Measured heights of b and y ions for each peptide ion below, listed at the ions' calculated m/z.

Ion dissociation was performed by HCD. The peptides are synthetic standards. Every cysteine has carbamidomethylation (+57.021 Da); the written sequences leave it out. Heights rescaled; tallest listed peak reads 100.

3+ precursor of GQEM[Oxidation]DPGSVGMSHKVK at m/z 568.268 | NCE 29
1) 147.113 [15] y1
2) 186.087 [37] b2
3) 246.181 [3] y2
4) 315.130 [6] b3
5) 374.276 [3] y3
6) 393.718 [7] y7^2+
7) 443.252 [5] y8^2+
8) 486.768 [2] y9^2+
9) 511.335 [3] y4
10) 515.279 [6] y10^2+
11) 563.805 [100] y11^2+
12) 577.192 [4] b5
13) 598.367 [8] y5
14) 621.319 [23] y12^2+
15) 694.837 [25] y13^2+
16) 729.408 [6] y6
17) 759.358 [58] y14^2+
18) 778.845 [2] b15^2+
19) 786.429 [27] y7
20) 818.299 [3] b8
21) 885.497 [5] y8
22) 972.530 [3] y9
23) 1029.551 [2] y10
24) 1126.604 [10] y11
25) 1241.631 [4] y12

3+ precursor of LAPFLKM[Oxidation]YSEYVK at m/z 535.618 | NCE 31
1) 147.113 [28] y1
2) 185.128 [36] b2
3) 246.181 [9] y2
4) 409.245 [9] y3
5) 532.260 [13] y8^2+
6) 538.287 [6] y4
7) 588.802 [35] y9^2+
8) 625.319 [14] y5
9) 662.336 [49] y10^2+
10) 710.863 [100] y11^2+
11) 746.381 [12] y12^2+
12) 788.383 [16] y6
13) 935.418 [17] y7
14) 1063.513 [7] y8

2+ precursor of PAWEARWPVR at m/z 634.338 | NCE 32
1) 169.097 [29] b2
2) 175.119 [100] y1
3) 355.176 [12] b3
4) 356.182 [2] b6^2+
5) 357.214 [2] y5^2+
6) 371.240 [18] y3
7) 392.732 [45] y6^2+
8) 449.222 [4] b7^2+
9) 457.254 [3] y7^2+
10) 484.219 [12] b4
11) 497.748 [5] b8^2+
12) 547.283 [3] b9^2+
13) 550.293 [13] y8^2+
14) 555.256 [3] b5
15) 557.319 [24] y4
16) 585.812 [12] y9^2+
17) 711.357 [16] b6
18) 713.421 [2] y5
19) 784.458 [6] y6
20) 913.500 [2] y7
21) 994.489 [2] b8
22) 1093.558 [40] b9
23) 1099.580 [2] y8
24) 1170.617 [2] y9

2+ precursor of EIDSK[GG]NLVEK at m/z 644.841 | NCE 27
1) 147.113 [46] y1
2) 243.134 [29] b2
3) 276.155 [83] y2
4) 358.161 [7] b3
5) 375.224 [47] y3
6) 422.748 [7] y6^2+
7) 445.193 [6] b4
8) 466.264 [44] y7^2+
9) 488.308 [21] y4
10) 523.777 [74] y8^2+
11) 580.320 [22] y9^2+
12) 602.351 [59] y5
13) 687.331 [3] b5
14) 801.374 [2] b6
15) 844.489 [21] y6
16) 914.458 [7] b7
17) 931.521 [35] y7
18) 1013.526 [7] b8
19) 1046.548 [100] y8
20) 1142.569 [5] b9